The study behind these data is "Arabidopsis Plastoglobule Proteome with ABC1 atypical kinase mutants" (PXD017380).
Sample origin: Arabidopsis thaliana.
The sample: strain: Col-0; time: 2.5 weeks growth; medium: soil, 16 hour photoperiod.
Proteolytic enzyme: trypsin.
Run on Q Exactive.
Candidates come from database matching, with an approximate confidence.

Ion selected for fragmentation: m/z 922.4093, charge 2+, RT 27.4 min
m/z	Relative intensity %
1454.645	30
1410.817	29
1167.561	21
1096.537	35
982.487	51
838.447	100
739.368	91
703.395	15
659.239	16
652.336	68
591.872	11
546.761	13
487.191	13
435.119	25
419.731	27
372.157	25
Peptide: EIM[Oxidation]DGDANGSVSPSTYGK
Assignment confidence: fairly high, 90%
PTMs: oxidation on M3 | Monoisotopic mass: 1842.7942 Da | Precursor mass error: +5.4 ppm | Backbone bonds with an ion: 7 of 17 | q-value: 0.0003 | Neutral mass: 1842.804 Da | Order taken from the database: E1-M3, D4-D6, G9-S10, P13-K18
Ions assigned: 652.336 = y6, 739.368 = y7, 838.447 = y8, 982.487 = y10, 1096.537 = y11, 1167.561 = y12, 1454.645 = y15, 372.157 = b3-H2O, 487.191 = b4-H2O, 659.239 = b6-H2O, 435.119 = int M[Oxidation]DGD